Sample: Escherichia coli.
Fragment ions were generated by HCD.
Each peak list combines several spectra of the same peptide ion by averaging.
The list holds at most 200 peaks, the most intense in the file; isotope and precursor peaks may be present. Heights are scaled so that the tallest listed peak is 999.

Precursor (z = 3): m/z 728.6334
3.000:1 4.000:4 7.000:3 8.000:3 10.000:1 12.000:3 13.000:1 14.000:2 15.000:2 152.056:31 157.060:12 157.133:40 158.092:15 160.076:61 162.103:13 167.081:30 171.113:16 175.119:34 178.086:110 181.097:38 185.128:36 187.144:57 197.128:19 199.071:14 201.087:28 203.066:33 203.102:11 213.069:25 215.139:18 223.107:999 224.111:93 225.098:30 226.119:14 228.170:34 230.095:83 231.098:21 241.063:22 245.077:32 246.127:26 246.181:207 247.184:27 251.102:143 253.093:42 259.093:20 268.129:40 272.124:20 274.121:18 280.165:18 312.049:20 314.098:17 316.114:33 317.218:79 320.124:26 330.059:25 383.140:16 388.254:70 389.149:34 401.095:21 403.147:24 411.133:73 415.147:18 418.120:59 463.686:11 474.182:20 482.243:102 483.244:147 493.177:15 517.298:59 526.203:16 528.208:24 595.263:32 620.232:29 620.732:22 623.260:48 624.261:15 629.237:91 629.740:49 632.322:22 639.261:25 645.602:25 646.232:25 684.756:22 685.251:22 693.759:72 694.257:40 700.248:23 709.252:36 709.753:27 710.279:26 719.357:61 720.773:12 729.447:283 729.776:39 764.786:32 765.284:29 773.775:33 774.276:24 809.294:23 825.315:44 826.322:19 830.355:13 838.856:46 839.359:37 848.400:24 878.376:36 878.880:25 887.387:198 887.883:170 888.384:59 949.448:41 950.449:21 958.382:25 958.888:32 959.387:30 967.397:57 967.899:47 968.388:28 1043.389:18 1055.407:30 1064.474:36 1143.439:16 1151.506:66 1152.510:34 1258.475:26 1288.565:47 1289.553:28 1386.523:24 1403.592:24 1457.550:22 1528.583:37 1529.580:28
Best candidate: SYC[Carbamidomethyl]PC[Carbamidomethyl]LDHSDTESDEAAVK
Confidence: almost certain, 99%
Formula: C88H134N24O37S2
Cleavages seen: 15 of 18
Residues whose order the peaks leave open: S1-Y2, C5-L6, V18-K19
Ion assignments: internal AV 171.113, internal EA 201.087, internal SD 203.066, internal TE-CO 203.102, a_2 223.107, a_2 isotope 224.111, internal HS 225.098, y_2-H2O 228.170, internal TE 231.098, internal DE 245.077, internal C[Carbamidomethyl]L-CO 246.127, y_2 246.181, y_2 isotope 247.184, b_2 251.102, internal DH 253.093, internal EAA 272.124, internal C[Carbamidomethyl]L 274.121, internal DEA 316.114, y_3 317.218, a_3 383.140, y_4 388.254, internal C[Carbamidomethyl]LD 389.149, internal SDEA 403.147, b_3 411.133, internal C[Carbamidomethyl]PC[Carbamidomethyl] 418.120, y_5 517.298, internal C[Carbamidomethyl]LDH 526.203, internal PC[Carbamidomethyl]LDH 623.260, internal PC[Carbamidomethyl]LDH isotope 624.261, y_6 632.322, y_7 719.357, y_15++ 838.856, y_15++ isotope 839.359, y_8 848.400, y_16-H2O++ 878.376, y_16-H2O++ isotope 878.880, y_16++ 887.387, y_16++ isotope 887.883, y_16++ 2nd isotope 888.384, y_9 949.448, y_9 isotope 950.449, y_17++ 967.397, y_17++ isotope 967.899, y_17++ 2nd isotope 968.388, y_10 1064.474, y_11 1151.506, y_11 isotope 1152.510, y_12 1288.565, y_12 isotope 1289.553, y_13 1403.592